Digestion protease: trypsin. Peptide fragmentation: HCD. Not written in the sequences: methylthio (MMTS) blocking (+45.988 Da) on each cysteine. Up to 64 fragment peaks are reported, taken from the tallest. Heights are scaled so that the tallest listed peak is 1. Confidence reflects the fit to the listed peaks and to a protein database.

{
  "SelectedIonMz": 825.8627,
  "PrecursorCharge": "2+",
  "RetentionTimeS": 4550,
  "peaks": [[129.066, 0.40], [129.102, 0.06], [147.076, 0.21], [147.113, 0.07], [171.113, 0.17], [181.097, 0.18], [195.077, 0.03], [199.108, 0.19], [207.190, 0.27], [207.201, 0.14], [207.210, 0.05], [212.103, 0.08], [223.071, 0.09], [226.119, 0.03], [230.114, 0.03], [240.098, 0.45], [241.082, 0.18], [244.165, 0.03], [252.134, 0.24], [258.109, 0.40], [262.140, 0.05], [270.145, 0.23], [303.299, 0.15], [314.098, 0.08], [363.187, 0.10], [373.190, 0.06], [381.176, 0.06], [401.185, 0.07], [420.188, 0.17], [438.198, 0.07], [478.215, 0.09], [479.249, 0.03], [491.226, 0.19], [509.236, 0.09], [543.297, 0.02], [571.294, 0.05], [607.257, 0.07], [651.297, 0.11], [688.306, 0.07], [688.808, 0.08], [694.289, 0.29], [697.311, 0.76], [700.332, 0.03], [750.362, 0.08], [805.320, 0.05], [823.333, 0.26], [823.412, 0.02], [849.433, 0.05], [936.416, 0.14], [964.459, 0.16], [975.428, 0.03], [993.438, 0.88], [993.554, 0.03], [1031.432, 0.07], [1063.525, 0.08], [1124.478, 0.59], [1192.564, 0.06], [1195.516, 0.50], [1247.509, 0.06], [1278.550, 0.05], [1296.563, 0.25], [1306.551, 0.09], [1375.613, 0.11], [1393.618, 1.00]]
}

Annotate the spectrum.
129.102	y1-18
147.113	y1
171.113	int. GL
181.097	int. PT-18
199.108	int. PT
226.119	int. QP
230.114	a2
240.098	b2-18
241.082	b2-17
252.134	int. PTA-18
258.109	b2
262.140	y2
270.145	int. PTA
363.187	y3
373.190	int. AMGL
401.185	int. PTAM
438.198	b4-18
478.215	y4
509.236	b5-18
571.294	int. PTAMGL
607.257	y5
688.306	y13-18^2
688.808	y13-18^2 M+1
694.289	y6
697.311	y13^2
805.320	y7-18
823.333	y7
936.416	y8
975.428	y9-18
993.438	y9
1124.478	y10
1195.516	y11
1278.550	y12-18
1296.563	y12
1375.613	y13-18
1393.618	y13

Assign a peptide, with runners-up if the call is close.
EQPTAMGLESEDTDK
Conf.: 0.99

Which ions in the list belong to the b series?
b2.

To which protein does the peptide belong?
mRNA-decapping enzyme 1A (Dcp1a, Q91YD3), residues 250 to 264.

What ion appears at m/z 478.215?
The annotation at m/z 478.215 is y4, which stands for the last 4 residues (DTDK), charge 1+.